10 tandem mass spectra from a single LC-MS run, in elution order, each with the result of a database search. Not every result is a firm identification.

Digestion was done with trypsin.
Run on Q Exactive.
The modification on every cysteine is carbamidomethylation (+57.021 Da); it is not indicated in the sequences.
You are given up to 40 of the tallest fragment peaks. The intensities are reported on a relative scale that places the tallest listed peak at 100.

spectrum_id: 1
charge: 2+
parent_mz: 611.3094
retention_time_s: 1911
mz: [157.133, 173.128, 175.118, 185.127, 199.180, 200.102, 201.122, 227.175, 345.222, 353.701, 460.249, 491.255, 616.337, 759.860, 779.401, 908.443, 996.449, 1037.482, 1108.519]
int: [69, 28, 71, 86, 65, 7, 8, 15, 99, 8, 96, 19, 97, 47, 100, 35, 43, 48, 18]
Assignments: y1 = 175.12 | y3 = 345.22 | y4 = 460.25 | y6 = 616.34 | y7 = 779.40 | y8 = 908.44 | y9 = 1037.48 | y10 = 1108.52 | b2 = 185.13 | a2 = 157.13
Candidate: LAEEYGVN[+0.9840]GIR
Posterior probability: 0.99
PTMs: deamidation on N8

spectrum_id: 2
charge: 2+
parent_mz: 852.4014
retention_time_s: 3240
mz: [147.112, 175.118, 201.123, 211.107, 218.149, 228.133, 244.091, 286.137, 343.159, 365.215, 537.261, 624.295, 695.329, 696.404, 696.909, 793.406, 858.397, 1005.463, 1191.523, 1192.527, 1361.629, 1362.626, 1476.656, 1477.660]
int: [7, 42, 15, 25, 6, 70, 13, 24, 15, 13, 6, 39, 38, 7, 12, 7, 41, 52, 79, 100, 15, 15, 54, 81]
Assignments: y1 = 147.11 | y2 = 218.15 | y3 = 365.22 | y5 = 537.26 | y6 = 624.30 | y7 = 695.33 | y8 = 858.40 | y9 = 1005.46 | y11 = 1191.52 | y13 = 1361.63 | y14 = 1476.66 | b2 = 228.13 | b3 = 343.16 | y2-NH3 = 201.12 | b2-NH3 = 211.11 | internal QN[+0.9840] = 244.09 | internal N[+0.9840]GL = 286.14 | y11+i = 1192.53 | y13+i = 1362.63 | y14+i = 1477.66
Candidate: VQN[+0.9840]GLGEFYASGDFAK
Posterior probability: 0.90
PTMs: deamidation on N3

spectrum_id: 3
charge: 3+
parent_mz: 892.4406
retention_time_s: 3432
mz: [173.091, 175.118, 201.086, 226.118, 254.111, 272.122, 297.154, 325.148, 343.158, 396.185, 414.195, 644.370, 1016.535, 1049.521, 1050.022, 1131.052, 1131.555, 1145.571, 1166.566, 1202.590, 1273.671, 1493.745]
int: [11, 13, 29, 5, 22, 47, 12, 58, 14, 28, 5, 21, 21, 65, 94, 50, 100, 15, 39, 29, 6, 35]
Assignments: y1 = 175.12 | y5 = 644.37 | y9 = 1016.54 | y10 = 1145.57 | y11 = 1273.67 | y13 = 1493.75 | y19^2 = 1049.52 | y20^2 = 1131.05 | y21^2 = 1166.57 | b2 = 201.09 | b3 = 272.12 | b4 = 343.16 | b5 = 414.20 | b3-H2O = 254.11 | b4-H2O = 325.15 | b5-H2O = 396.19 | a2 = 173.09 | y19^2+i = 1050.02 | y20^2+i = 1131.56
Candidate: EAAAAYGATDFIGYKEGSIDEQVLR selected as M+1
Posterior probability: 0.90
PTMs: none

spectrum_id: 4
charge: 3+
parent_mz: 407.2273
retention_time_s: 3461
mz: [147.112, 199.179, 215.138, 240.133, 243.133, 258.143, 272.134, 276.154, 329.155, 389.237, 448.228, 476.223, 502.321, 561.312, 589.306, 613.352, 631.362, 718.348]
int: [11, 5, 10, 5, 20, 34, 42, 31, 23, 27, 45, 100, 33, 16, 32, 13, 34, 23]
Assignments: y1 = 147.11 | y2 = 276.15 | y3 = 389.24 | y4 = 502.32 | y5 = 631.36 | b2 = 272.13 | b3 = 329.16 | b4 = 476.22 | b5 = 589.31 | b6 = 718.35 | y2-H2O = 258.14 | y5-H2O = 613.35 | a4 = 448.23 | a5 = 561.31 | internal LE-CO = 215.14 | internal LE = 243.13
Candidate: RN[+0.9840]GFLELIEK
Posterior probability: 0.99
PTMs: deamidation on N2

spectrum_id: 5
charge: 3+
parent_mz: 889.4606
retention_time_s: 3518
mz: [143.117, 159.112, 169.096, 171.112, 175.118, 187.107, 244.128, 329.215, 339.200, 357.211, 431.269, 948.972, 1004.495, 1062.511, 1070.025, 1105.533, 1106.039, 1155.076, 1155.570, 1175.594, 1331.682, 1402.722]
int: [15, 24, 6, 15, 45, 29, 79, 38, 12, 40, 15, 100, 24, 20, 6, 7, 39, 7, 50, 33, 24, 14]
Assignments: y1 = 175.12 | y4 = 431.27 | y10 = 1062.51 | y11 = 1175.59 | y13 = 1331.68 | y14 = 1402.72 | y18^2 = 948.97 | y20^2 = 1070.03 | y21^2 = 1105.53 | y22^2 = 1155.08 | b2 = 187.11 | b3 = 244.13 | b4 = 357.21 | b2-H2O = 169.10 | b4-H2O = 339.20 | a2 = 159.11 | a4 = 329.22 | internal GI-CO = 143.12 | internal GI = 171.11 | y21^2+i = 1106.04 | y22^2+i = 1155.57
Candidate: SVGIVANQPAYYAGVLDINSSDKGAR selected as M+1
Posterior probability: 0.85
PTMs: none

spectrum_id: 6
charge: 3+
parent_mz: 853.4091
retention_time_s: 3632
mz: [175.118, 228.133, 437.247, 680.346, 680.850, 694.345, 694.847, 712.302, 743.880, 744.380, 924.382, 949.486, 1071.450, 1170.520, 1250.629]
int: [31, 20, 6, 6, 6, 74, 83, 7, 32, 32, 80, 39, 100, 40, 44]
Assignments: y1 = 175.12 | y3 = 437.25 | y5 = 712.30 | y7 = 924.38 | y8 = 1071.45 | y9 = 1170.52 | b8 = 949.49 | b11 = 1250.63 | b12^2 = 694.35 | b13^2 = 743.88 | internal VQ = 228.13 | b12^2+i = 694.85 | b13^2+i = 744.38
Candidate: RVQYGPFTPGFHVFPDCDVYR selected as M+1
Posterior probability: 0.90
PTMs: only the fixed ones

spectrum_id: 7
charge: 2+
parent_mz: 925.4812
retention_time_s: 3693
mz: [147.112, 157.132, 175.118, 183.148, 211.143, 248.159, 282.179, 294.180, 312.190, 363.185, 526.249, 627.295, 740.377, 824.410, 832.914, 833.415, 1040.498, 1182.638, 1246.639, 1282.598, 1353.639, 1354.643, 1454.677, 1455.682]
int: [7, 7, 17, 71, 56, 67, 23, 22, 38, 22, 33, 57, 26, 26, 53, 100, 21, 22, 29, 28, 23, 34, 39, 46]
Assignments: y1 = 147.11 | y2 = 248.16 | y3 = 363.19 | y4 = 526.25 | y5 = 627.30 | y6 = 740.38 | y8 = 1040.50 | y10 = 1282.60 | y11 = 1353.64 | y12 = 1454.68 | y14^2 = 832.91 | b3 = 282.18 | a2 = 157.13 | internal LP-CO = 183.15 | internal LP = 211.14 | internal PLT-H2O = 294.18 | internal PLT = 312.19 | y14^2+i = 833.42 | y11+i = 1354.64 | y12+i = 1455.68
Candidate: ALPLTANQNWLTYDTK selected as M+1
Posterior probability: 0.99
PTMs: none

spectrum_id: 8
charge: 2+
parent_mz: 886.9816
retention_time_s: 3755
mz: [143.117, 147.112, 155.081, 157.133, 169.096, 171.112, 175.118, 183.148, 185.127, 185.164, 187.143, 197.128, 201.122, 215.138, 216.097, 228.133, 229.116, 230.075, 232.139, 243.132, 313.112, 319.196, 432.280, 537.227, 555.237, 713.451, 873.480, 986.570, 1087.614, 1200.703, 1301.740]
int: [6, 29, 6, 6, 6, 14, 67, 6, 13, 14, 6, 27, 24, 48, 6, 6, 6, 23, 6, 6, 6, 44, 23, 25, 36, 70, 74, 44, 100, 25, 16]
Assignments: y1 = 147.11 | y3 = 319.20 | y4 = 432.28 | y7 = 713.45 | y8 = 873.48 | y9 = 986.57 | y10 = 1087.61 | y11 = 1200.70 | y12 = 1301.74 | b2 = 243.13 | b5-H2O = 555.24 | a2 = 215.14 | internal AL-CO = 157.13 | internal PA = 169.10 | internal AL = 185.13 | internal LN[+0.9840]-CO = 201.12 | internal NT = 216.10 | internal LN[+0.9840] = 229.12 | internal N[+0.9840]N = 230.08
Candidate: ELN[+0.9840]NTLTLCPALIATK
Posterior probability: 0.45
Lower-ranked matches: ELNN[+0.9840]TLTLCPALIATK (prob. 0.35); ELNNTLTLCPALIATK selected as M+1 (prob. 0.10)

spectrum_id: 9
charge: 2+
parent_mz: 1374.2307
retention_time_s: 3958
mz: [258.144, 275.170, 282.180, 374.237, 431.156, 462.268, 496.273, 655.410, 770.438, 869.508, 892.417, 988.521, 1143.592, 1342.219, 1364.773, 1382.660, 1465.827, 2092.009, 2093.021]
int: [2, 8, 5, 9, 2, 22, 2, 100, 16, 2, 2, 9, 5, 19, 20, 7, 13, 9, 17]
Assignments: y2 = 275.17 | y3 = 374.24 | y6 = 655.41 | y7 = 770.44 | y8 = 869.51 | y13 = 1364.77 | y14 = 1465.83 | b4 = 462.27 | b8 = 892.42 | b12 = 1382.66 | b19 = 2092.01 | y2-NH3 = 258.14 | b3-NH3 = 282.18 | internal PM[+15.9949]AD = 431.16 | internal PDVAI = 496.27 | b19+i = 2093.02
Candidate: GIKYPM[+15.9949]ADFEITPDVAIVDPALVQK selected as M+1
Posterior probability: 0.70
Lower-ranked matches: GIKYP[+15.9949]MADFEITPDVAIVDPALVQK selected as M+1 (prob. 0.20)

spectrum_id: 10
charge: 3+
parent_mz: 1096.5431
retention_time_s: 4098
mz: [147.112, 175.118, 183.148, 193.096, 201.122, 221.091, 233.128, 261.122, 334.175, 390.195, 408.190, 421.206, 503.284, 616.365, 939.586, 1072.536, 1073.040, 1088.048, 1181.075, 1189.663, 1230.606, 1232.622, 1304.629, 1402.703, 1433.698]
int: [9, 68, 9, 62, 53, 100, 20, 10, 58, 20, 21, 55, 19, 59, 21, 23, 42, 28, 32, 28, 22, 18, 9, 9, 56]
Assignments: y1 = 147.11 | y3 = 390.20 | y4 = 503.28 | y5 = 616.37 | y8 = 939.59 | y18^2 = 1072.54 | y24^2 = 1433.70 | b2 = 221.09 | b3 = 334.18 | b4 = 421.21 | a2 = 193.10 | internal LS = 201.12 | internal PY-CO = 233.13 | internal PY = 261.12 | internal PYF = 408.19 | y18^2+i = 1073.04
Candidate: GYLSPYFVTDPERMEVSM[+15.9949]DNPLILINEK selected as M+1
Posterior probability: 0.70
Lower-ranked matches: GYLSPYFVTDPERM[+15.9949]EVSMDNPLILINEK selected as M+1 (prob. 0.10)